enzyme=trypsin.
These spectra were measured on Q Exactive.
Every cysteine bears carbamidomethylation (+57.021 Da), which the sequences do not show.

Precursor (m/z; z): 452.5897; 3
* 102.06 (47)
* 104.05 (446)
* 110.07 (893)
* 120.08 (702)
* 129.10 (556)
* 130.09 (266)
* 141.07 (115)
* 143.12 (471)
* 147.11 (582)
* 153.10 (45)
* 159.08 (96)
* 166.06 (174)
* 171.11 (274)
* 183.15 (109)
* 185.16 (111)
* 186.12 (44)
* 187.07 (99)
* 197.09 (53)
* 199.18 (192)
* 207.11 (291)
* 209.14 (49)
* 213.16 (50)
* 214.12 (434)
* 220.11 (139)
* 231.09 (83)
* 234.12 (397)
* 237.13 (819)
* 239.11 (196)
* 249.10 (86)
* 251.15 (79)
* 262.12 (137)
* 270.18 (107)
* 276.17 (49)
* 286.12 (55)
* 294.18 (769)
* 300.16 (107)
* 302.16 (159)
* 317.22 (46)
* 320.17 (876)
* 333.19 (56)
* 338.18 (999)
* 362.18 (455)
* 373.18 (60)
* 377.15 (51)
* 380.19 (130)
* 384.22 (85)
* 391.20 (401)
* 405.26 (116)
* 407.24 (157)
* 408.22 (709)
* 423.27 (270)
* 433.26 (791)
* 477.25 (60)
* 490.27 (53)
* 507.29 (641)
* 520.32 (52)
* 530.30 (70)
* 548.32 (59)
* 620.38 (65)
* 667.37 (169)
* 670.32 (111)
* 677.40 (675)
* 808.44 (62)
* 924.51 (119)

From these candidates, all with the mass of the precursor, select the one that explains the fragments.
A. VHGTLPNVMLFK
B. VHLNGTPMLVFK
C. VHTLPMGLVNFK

C = VHTLPMGLVNFK. Totals of matched b and y ions: 3 for A, 3 for B and 10 for C.

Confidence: 99%
Identified fragments: 104.05 is immonium M, 110.07 is immonium H, 120.08 is immonium F, 129.10 is y1-H2O, 130.09 is y1-NH3, 143.12 is internal GL-CO, 147.11 is y1, 171.11 is internal GL, 185.16 is internal LV-CO, 186.12 is internal VN-CO, 209.14 is a2, 213.16 is internal LV, 214.12 is internal VN, 234.12 is internal NF-CO, 237.13 is b2, 239.11 is internal HT, 262.12 is internal NF, 270.18 is internal GLV, 276.17 is y2-H2O, 286.12 is internal PMG, 294.18 is y2, 320.17 is b3-H2O, 338.18 is b3, 384.22 is internal GLVN, 391.20 is y3-NH3, 408.22 is y3, 433.26 is b4-H2O, 490.27 is y4-NH3, 507.29 is y4, 520.32 is a5, 548.32 is b5, 620.38 is y5, 677.40 is y6, 808.44 is y7